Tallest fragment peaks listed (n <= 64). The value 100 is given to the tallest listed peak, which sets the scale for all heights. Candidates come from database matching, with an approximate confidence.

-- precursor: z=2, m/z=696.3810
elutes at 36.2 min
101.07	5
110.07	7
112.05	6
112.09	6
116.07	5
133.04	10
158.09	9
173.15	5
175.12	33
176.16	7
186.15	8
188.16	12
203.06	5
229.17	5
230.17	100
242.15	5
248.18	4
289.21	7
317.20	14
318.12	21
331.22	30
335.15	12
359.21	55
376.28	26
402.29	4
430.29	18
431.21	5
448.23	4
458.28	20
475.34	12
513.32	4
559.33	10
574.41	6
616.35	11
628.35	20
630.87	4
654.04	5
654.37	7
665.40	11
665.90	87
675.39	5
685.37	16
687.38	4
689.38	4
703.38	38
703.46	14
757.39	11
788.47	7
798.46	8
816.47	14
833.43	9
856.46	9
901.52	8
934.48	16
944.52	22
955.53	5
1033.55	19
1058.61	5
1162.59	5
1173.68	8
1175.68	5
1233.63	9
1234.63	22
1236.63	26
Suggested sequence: [TMT6plex]-EVTGSIQLC[Carbamidomethyl]R
Assignment confidence: 99%
PTMs: a TMT 6/10/11-plex tag on the N-terminus and carbamidomethylation on C9
Error: +2.4 ppm
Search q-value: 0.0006
Protein: Sarcoplasmic/endoplasmic reticulum calcium ATPase 1 (Atp2a1, Q8R429)
Protein positions: 606-615
Residues the ladder does not order: none
Peak assignments:
immonium Q: 101.07
immonium R-NH3: 112.09
immonium C(cam): 133.04
y1-NH3: 158.09
y1: 175.12
tag ion: 230.17
IQ internal: 242.15
y2-NH3: 318.12
a1: 331.22
y2: 335.15
b1: 359.21
a2: 430.29
y3-NH3: 431.21
y3: 448.23
b2: 458.28
b3: 559.33
b4: 616.35
a5: 675.39
b5-H2O: 685.37
precursor-H2O(2+): 687.38
y5: 689.38
b5: 703.38
a6: 788.47
b6-H2O: 798.46
b6: 816.47
y7: 833.43
y8: 934.48
b7: 944.52
y9: 1033.55

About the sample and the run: Sample species: Mus musculus. Protein cleavage by trypsin. Spectra were acquired by HCD fragmentation; the instrument was Q Exactive.